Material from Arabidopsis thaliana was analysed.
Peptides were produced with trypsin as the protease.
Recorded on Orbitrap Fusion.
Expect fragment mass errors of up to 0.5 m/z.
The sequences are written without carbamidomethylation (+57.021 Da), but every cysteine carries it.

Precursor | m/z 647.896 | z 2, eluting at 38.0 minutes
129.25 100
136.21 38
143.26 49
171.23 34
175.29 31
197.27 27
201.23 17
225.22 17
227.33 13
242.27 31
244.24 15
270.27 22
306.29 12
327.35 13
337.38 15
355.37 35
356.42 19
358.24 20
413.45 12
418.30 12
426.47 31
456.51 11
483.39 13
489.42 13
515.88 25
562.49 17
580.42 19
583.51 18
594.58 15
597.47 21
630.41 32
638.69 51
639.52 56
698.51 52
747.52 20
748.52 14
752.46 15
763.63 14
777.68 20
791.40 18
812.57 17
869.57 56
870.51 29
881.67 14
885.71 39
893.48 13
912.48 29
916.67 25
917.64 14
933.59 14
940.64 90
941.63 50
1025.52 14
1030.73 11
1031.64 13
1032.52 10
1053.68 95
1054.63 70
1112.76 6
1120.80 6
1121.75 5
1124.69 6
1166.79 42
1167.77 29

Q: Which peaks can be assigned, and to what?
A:
mz,ion
175.29,y1
698.51,y6
812.57,y7
869.57,y8
940.64,y9
1053.68,y10
1166.79,y11
242.27,b2
355.37,b3
426.47,b4
483.39,b5
597.47,b6
1120.80,b11
358.24,y3-NH3
225.22,b2-NH3
337.38,b3-H2O
580.42,b6-NH3
327.35,a3
638.69,p-H2O 2+
870.51,y8 13C
941.63,y9 13C
1054.63,y10 13C
1167.77,y11 13C

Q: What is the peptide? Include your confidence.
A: KLIAGNPLLAER
Est. probability: 99%
Close rivals: none

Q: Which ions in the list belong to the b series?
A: b2, b3, b4, b5, b6 and b11.

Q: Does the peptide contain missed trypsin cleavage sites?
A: The enzyme failed to cut after K1, giving a count of 1.

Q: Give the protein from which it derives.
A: Probable histone-arginine methyltransferase 1.4 (PRMT14, A3KPF2), residues 226 to 237; the same sequence is also encoded elsewhere (other genes: 1).

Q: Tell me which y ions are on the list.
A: y1, y6, y7, y8, y9, y10 and y11.